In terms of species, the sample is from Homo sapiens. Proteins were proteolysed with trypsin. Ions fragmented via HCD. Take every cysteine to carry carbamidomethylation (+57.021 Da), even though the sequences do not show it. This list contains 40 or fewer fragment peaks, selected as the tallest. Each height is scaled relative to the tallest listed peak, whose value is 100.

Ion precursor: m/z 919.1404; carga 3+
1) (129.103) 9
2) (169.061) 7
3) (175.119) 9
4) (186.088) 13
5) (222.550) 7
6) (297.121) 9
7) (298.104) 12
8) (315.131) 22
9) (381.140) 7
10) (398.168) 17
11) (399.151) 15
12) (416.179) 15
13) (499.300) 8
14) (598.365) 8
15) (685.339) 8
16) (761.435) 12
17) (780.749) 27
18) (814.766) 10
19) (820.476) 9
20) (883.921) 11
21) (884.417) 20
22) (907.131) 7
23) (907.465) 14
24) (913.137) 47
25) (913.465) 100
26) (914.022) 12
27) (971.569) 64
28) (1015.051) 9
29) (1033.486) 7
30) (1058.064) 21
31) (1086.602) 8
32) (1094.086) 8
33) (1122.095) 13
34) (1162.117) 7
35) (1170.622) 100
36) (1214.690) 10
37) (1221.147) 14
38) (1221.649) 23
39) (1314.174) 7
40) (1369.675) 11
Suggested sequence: QGETPGASSDLNRLDKDPIYVGGLPR
Confidence in the match: secure
Alternatives: none
Mods: none
Elemental formula: C118H191N35O41
Error: +2.1 ppm
Observed mass: 2754.399 Da
Order not fixed by the main ion series: G6-A7, S8-D15, P18-I19, G22-P25
Assignments:
1) (129.103) 9 ?
2) (169.061) 7 b(2)-NH3+
3) (175.119) 9 y(1)+
4) (186.088) 13 b(2)+
5) (222.550) 7 ?
6) (297.121) 9 b(3)-H2O+
7) (298.104) 12 b(3)-NH3+
8) (315.131) 22 b(3)+
9) (381.140) 7 ?
10) (398.168) 17 b(4)-H2O+
11) (399.151) 15 b(4)-NH3+
12) (416.179) 15 b(4)+
13) (499.300) 8 y(5)+
14) (598.365) 8 y(6)+
15) (685.339) 8 ?
16) (761.435) 12 y(7)+
17) (780.749) 27 ?
18) (814.766) 10 ?
19) (820.476) 9 ?
20) (883.921) 11 b(17)-H2O++
21) (884.417) 20 b(17)-NH3++
22) (907.131) 7 ?
23) (907.465) 14 ?
24) (913.137) 47 precursor-H2O+++
25) (913.465) 100 precursor-NH3+++
26) (914.022) 12 ?
27) (971.569) 64 y(9)+
28) (1015.051) 9 ?
29) (1033.486) 7 ?
30) (1058.064) 21 y(19)++
31) (1086.602) 8 y(10)+
32) (1094.086) 8 ?
33) (1122.095) 13 y(21)++
34) (1162.117) 7 y(22)-NH3++
35) (1170.622) 100 y(22)++
36) (1214.690) 10 y(11)+
37) (1221.147) 14 y(23)++
38) (1221.649) 23 y(23)++ isotope
39) (1314.174) 7 y(25)++
40) (1369.675) 11 ?